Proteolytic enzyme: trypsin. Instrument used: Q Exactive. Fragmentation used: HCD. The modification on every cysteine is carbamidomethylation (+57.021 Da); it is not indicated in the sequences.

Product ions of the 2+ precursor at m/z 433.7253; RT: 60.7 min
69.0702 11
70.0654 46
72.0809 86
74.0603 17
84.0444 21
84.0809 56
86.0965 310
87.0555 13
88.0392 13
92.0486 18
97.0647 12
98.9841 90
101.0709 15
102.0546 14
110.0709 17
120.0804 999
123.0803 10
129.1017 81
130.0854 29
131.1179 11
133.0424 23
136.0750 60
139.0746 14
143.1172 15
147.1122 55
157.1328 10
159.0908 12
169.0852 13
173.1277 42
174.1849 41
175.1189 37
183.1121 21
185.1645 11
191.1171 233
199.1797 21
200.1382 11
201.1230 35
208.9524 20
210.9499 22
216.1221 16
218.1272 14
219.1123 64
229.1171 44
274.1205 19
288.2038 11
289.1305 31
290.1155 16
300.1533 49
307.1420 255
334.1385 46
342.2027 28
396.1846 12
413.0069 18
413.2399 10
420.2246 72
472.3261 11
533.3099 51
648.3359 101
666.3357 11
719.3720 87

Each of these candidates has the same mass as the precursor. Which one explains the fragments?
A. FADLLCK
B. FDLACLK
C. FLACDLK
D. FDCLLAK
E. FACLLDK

Final answer: A, FADLLCK. Matched b and y fragment ions: 8 for A, 3 for B, 2 for C, 2 for D and 4 for E.

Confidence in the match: firm, 99%
Peak assignments: immonium F at 120.0804, immonium L/I at 86.0965, y2+ at 307.1420, a2+ at 191.1171, y5+ at 648.3359, y6+ at 719.3720, y1-H2O+ at 129.1017, y3+ at 420.2246, b2+ at 219.1123, immonium K-NH3 at 84.0809, y1+ at 147.1122, y4+ at 533.3099, int(ADL) at 300.1533, b3+ at 334.1385, int(DL) at 229.1171, int(DL-CO) at 201.1230, y2-H2O+ at 289.1305, y1-NH3+ at 130.0854, int(DLL) at 342.2027, immonium C(cam) at 133.0424, int(LC) at 274.1205, y2-NH3+ at 290.1155, immonium D at 88.0392, int(ADLL) at 413.2399